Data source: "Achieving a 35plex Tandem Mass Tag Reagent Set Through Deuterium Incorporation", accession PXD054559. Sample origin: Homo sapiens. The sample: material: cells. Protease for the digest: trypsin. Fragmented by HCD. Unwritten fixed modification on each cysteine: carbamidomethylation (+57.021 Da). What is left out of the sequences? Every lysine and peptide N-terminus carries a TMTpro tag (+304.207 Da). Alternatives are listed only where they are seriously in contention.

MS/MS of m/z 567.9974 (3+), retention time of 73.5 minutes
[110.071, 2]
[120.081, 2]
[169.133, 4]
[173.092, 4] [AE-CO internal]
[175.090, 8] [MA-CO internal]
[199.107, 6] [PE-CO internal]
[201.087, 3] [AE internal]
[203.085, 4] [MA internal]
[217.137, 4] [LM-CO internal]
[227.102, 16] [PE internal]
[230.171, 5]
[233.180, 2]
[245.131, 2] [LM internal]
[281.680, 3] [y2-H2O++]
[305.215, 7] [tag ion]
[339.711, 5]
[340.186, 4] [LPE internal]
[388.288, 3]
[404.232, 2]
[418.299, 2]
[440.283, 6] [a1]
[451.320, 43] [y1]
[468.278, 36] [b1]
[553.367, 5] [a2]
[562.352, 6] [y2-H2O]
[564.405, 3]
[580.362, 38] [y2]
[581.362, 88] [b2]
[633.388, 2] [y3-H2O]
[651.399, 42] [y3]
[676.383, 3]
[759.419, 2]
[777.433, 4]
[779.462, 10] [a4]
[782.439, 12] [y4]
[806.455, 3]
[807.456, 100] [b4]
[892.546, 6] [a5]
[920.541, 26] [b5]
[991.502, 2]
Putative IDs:
1) YLPELMAEK, very strong, 99%
PTMs: only the fixed ones
Elemental formula: C66[13C]14H130N12[15N]4O21S
Precursor error: +2.1 ppm
Intensity explained: 92%
Cleavages seen: 7 of 8
Order taken from the database: P3-E4